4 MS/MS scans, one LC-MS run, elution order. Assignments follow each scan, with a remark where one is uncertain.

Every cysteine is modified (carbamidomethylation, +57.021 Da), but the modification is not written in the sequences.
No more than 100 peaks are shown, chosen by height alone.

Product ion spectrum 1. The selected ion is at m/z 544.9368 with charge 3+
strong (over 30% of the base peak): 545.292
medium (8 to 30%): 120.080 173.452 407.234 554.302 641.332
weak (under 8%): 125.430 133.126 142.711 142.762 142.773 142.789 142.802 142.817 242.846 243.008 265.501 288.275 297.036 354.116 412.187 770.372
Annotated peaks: 407.234 (y3 +PER(+6.02)); 554.302 (y4 +F); 641.332 (y5 +S); 770.372 (y6 +E); 120.080 (imm(F))
Assignment: K(+4.03)TEELEEESFPER(+6.02)
Assignment confidence: 90%
Mods: a SILAC label on K1 and a heavy SILAC label on R13
Theoretical neutral mass: 1631.7924 Da
Precursor error: -2.3 ppm
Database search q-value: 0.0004
Precursor neutral mass: 1631.789 Da

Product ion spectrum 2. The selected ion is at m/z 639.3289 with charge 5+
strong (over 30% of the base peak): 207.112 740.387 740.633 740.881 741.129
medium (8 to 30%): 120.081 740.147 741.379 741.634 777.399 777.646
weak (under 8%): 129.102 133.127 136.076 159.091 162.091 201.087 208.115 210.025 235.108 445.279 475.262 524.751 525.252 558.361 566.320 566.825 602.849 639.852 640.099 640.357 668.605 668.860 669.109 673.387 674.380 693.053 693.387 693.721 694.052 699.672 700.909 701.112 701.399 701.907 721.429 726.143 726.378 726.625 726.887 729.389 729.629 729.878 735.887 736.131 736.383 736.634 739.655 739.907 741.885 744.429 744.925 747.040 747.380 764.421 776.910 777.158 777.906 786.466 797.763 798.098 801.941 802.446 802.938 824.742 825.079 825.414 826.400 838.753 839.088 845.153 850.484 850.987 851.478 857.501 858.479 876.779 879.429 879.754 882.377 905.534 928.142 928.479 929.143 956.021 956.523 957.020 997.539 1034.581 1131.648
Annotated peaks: 445.279 (y3 +IFR(+10.01)); 558.361 (y4 +I); 721.429 (y5 +Y); 850.484 (y6 +E); 997.539 (y7 +F); 956.021 (y15²⁺); 693.053 (y16³⁺ +R(+10.01)); 235.108 (b2 +SF); 699.672 (b18³⁺); 824.742 (b21³⁺ +VFE); 207.112 (a2); 120.081 (imm(F)); 136.076 (imm(Y)); 208.115 (a2 iso1); 693.387 (y16³⁺ iso1); 693.721 (y16³⁺ iso2); 694.052 (y16³⁺ iso3); 825.079 (b21³⁺ iso1); 825.414 (b21³⁺ iso2); 956.523 (y15²⁺ iso1); 957.020 (y15²⁺ iso2)
Assignment: SFGTEDR(+10.01)PTDR(+10.01)PIPPR(+10.01)DEVFEYIIFR(+10.01)
Assignment confidence: 40%
Precursor neutral mass: 3191.608 Da

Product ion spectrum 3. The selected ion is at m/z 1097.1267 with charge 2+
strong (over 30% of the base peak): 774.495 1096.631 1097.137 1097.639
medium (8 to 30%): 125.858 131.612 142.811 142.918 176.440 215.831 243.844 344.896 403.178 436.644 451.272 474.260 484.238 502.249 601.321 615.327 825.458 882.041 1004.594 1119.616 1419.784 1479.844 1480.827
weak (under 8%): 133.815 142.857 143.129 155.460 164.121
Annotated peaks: 451.272 (y4); 774.495 (y7 +PLI); 1004.594 (y9 +TE); 1119.616 (y10 +D); 1479.844 (y13 +DIK(+4.03)); 403.178 (b4); 502.249 (b5 +V); 615.327 (b6 +L); 484.238 (b5-H2O)
Assignment: ISDSVLVDIK(+4.03)DTEPLIQTAK(+4.03)
Assignment confidence: 90%
Mods: a SILAC label on K10 and a SILAC label on K20
Theoretical neutral mass: 2192.2391 Da
Precursor error: -0.1 ppm
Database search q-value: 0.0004
Precursor neutral mass: 2192.239 Da

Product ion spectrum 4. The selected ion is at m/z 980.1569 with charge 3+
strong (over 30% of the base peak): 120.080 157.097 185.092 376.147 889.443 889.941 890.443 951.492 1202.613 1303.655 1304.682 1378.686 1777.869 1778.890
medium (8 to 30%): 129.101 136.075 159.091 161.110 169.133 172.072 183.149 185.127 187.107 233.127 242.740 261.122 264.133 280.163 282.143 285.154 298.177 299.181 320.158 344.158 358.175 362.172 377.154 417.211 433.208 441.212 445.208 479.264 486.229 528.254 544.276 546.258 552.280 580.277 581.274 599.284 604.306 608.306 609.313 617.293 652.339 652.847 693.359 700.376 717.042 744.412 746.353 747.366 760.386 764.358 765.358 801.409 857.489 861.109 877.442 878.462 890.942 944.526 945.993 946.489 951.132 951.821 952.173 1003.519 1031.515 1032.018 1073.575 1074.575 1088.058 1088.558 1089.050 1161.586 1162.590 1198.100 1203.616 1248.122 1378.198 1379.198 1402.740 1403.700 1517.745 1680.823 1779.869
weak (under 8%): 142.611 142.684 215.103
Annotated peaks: 185.127 (y1 +R(+10.01)); 479.264 (y3 +FF); 608.306 (y4 +E); 744.412 (y5 +K(+8.01)); 857.489 (y6 +I); 944.526 (y7 +S); 1073.575 (y8 +E); 1202.613 (y9 +E); 1303.655 (y10 +T); 652.339 (y10²⁺); 1402.740 (y11 +V); 1517.745 (y12 +D); 1680.823 (y13 +Y); 1777.869 (y14 +P); 889.443 (y14²⁺); 945.993 (y15²⁺ +L); 1031.515 (y17²⁺ +GN); 1088.058 (y18²⁺ +L); 185.092 (b2 +SP); 282.143 (b3 +P); 445.208 (b4 +Y); 546.258 (b5 +T); 617.293 (b6 +A); 764.358 (b7 +F); 877.442 (b8 +L); 1161.586 (b11 +GNL); 693.359 (y11-NH3²⁺); 264.133 (b3-H2O); 528.254 (b5-H2O); 599.284 (b6-H2O); 746.353 (b7-H2O); 1403.700 (b13-H2O); 157.097 (a2); 417.211 (a4); 172.072 (int. GN); 187.107 (int. DV-CO); 215.103 (int. DV); 233.127 (int. PY-CO); 261.122 (int. PY); 285.154 (int. LGN); 320.158 (int. TAF); 344.158 (int. PYT-H2O); 358.175 (int. PPY); 362.172 (int. PYT); 376.147 (int. PYD); 433.208 (int. PYTA); 580.277 (int. PYTAF); 120.080 (imm(F)); 136.075 (imm(Y)); 377.154 (int. PYD iso1); 609.313 (y4 iso1); 765.358 (b7 iso1); 889.941 (y14²⁺ iso1); 890.443 (y14²⁺ iso2); 890.942 (y14²⁺ iso3); 946.489 (y15²⁺ iso1); 1032.018 (y17²⁺ iso1); 1074.575 (y8 iso1); 1088.558 (y18²⁺ iso1); 1162.590 (b11 iso1); 1203.616 (y9 iso1)
Assignment: SPPYTAFLGNLPYDVTEESIK(+8.01)EFFR(+10.01)
Assignment confidence: 99%
Mods: a heavy SILAC label on K21 and a heavy SILAC label on R25
Theoretical neutral mass: 2937.4555 Da
Precursor error: -2.3 ppm
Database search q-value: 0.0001
Precursor neutral mass: 2937.449 Da

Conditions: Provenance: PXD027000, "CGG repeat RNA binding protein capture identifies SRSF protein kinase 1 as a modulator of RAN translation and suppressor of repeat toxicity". The sample was obtained from Homo sapiens. The study captures proteins bound to CGG repeat RNA inside cells to find regulators of repeat-associated non-AUG (RAN) translation in FXTAS. HEK293T cells were SILAC-labelled, with light cells expressing a PP7-tagged AUG-nLuc control RNA, medium cells a CGG100 repeat RNA and heavy cells a GGGGCC70 repeat RNA. Tagged RNAs were pulled down via FLAG-tagged PP7 coat protein under basal conditions or after thapsigargin-induced stress, in two independent experiments. Conditions of this sample: strain: HEK293T; material: cells; extract: FLAG pull-down of PP7-tagged RNA. The digestion used trypsin. Measured on Orbitrap Fusion (HCD).